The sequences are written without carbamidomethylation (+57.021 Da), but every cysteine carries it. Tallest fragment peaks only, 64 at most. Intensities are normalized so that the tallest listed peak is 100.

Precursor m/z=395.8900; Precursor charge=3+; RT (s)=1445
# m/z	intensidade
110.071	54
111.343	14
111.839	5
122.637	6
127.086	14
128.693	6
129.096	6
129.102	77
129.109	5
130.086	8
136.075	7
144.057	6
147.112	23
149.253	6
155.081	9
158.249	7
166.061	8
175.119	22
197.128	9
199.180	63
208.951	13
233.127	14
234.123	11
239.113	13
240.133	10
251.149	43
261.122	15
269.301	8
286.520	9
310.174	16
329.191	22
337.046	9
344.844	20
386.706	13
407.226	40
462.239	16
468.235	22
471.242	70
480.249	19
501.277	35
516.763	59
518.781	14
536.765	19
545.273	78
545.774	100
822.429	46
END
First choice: no reliable match
Observed mass: 1184.648 Da

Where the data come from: Sample: Homo sapiens. The proteins underwent trypsin digestion. Ions fragmented via HCD.